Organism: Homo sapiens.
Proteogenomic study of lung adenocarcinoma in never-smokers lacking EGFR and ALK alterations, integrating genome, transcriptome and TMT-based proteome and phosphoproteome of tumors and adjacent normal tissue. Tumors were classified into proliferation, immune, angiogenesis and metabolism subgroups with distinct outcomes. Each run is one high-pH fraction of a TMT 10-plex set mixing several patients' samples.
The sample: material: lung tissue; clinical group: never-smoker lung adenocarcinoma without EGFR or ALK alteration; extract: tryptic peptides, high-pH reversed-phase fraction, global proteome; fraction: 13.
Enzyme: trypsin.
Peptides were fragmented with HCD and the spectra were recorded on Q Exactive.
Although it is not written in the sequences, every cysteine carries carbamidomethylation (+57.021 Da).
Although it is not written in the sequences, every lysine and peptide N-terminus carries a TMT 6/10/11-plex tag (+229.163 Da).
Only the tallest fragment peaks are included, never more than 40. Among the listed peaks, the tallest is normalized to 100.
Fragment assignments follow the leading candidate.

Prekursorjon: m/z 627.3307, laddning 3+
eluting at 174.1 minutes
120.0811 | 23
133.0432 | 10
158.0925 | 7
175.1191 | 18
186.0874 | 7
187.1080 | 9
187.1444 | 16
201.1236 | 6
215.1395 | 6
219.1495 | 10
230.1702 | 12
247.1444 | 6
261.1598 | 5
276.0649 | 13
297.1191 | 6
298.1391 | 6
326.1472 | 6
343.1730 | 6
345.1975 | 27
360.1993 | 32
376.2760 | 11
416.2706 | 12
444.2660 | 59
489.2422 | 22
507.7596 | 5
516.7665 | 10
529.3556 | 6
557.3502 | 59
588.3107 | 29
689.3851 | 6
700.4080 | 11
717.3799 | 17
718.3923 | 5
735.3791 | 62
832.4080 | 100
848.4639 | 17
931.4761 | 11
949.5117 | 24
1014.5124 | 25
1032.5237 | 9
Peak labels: imm F = 120.0811; imm C(cam) = 133.0432; y1-NH3 = 158.0925; y1 = 175.1191; int GQ = 186.0874; int TI-CO = 187.1444; int VT = 201.1236; int TI = 215.1395; int FV-CO = 219.1495; whole tag = 230.1702; int FV = 247.1444; int IF = 261.1598; int CD = 276.0649; y3-NH3 = 343.1730; b1 = 345.1975; y3 = 360.1993; a2 = 416.2706; b2 = 444.2660; y4 = 489.2422; a3 = 529.3556; b3 = 557.3502; y5 = 588.3107; a4 = 689.3851; b4 = 717.3799; y6 = 735.3791; b5 = 832.4080; y7 = 848.4639; b6 = 931.4761; y8 = 949.5117; b7-H2O = 1014.5124; b7 = 1032.5237
Suggested sequence: DVLCDVTIFVEGQR (prob. 0.99)
Elemental formula: C79[13C]4H135N20[15N]O26S
Monoisotopic mass: 1878.9712 Da
Intensity explained: 90%
Backbone bonds with an ion: 12 of 13
Source protein: Transcription regulator protein BACH1 (BACH1, O14867)
Species: Homo sapiens